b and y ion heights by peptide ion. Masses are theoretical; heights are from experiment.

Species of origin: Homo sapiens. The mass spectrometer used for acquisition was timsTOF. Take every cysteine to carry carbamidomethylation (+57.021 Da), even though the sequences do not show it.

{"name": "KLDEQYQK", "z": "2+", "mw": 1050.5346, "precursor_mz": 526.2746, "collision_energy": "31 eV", "peak_mz": [242.186,275.171,357.213,438.235,486.256,566.293,614.314,695.336,777.378,810.363,905.436,923.447], "rel_int": [16,22,25,28,18,39,100,48,13,56,8,65], "ion": ["b2","y2","b3","y3","b4","y4","b5","y5","b6","y6","b7","y7"]}

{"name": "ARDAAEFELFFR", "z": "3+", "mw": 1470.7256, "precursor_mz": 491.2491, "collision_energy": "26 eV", "peak_mz": [322.187,414.210,469.256,485.247,582.340,614.289,711.382,761.358,858.451,890.400,1003.484], "rel_int": [63,100,67,33,22,67,44,29,62,87,26], "ion": ["y2","b4","y3","b5","y4","b6","y5","b7","y6","b8","b9"]}

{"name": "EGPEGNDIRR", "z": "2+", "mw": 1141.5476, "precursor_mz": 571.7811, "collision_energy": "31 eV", "peak_mz": [284.124,331.220,444.304,559.331,584.231,673.374,699.258,730.395,956.491,968.443], "rel_int": [48,69,23,65,54,26,100,27,22,48], "ion": ["b3","y2","y3","y4","b6","y5","b7","y6","y8","b9"]}

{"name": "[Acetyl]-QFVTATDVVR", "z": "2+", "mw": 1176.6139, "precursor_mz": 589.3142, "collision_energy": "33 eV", "peak_mz": [274.187,318.145,373.256,417.213,488.283,589.298,589.330,660.367,690.346,761.415,805.373,860.484,1003.509,1007.552], "rel_int": [12,21,17,17,15,24,100,27,21,76,5,24,16,18], "ion": ["y2","b2","y3","b3","y4","b5","y5","y6","b6","y7","b7","y8","b9","y9"]}

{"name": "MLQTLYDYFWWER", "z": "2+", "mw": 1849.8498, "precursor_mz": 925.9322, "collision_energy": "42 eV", "peak_mz": [373.190,474.238,490.241,587.322,676.320,750.385,823.389,865.412,986.452,1101.479,1175.544,1264.542,1377.626,1478.674], "rel_int": [65,35,90,99,78,75,81,59,58,67,100,41,51,48], "ion": ["b3","b4","y3","b5","y4","b6","y5","b7","y6","y7","b9","y8","y9","y10"]}

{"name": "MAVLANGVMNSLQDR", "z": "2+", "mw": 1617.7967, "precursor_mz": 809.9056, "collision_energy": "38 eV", "peak_mz": [203.085,290.146,302.153,415.237,418.204,486.274,531.289,600.317,618.321,657.339,732.363,756.407,863.404,887.448,962.472,1001.491,1019.494,1133.537,1204.574,1317.658,1416.726], "rel_int": [17,34,63,30,40,42,19,12,55,34,100,14,41,16,36,12,43,30,25,18,12], "ion": ["b2","y2","b3","b4","y3","b5","y4","b6","y5","b7","y6","b8","y7","b9","y8","b10","y9","y10","y11","y12","y13"]}

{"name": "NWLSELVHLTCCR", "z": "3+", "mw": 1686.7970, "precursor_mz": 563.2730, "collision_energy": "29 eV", "peak_mz": [301.130,490.253,529.765,594.287,596.228,637.803,677.335,694.345,709.312,787.384,846.371,945.439], "rel_int": [67,65,97,51,18,100,26,37,51,39,46,33], "ion": ["b2","b8++","y8++","y9++","y4","y10++","b11++","y11++","y5","y12++","y6","y7"]}

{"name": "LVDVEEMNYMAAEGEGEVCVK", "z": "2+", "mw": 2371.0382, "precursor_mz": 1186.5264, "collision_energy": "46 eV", "peak_mz": [246.181,406.212,556.298,691.344,877.408,1148.525], "rel_int": [74,89,100,81,44,46], "ion": ["y2","y3","b5","y6","y8","y11"]}

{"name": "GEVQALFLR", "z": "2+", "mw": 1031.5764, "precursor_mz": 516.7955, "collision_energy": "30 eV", "peak_mz": [288.203,435.271,548.355,598.320,619.393,745.388,747.451,846.520], "rel_int": [39,30,32,78,100,60,56,42], "ion": ["y2","y3","y4","b6","y5","b7","y6","y7"]}

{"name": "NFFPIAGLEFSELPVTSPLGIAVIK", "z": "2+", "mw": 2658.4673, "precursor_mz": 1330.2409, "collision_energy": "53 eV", "peak_mz": [690.361,860.466,897.577,1097.693,1194.746], "rel_int": [50,100,47,88,62], "ion": ["b6","b8","y9","y11","y12"]}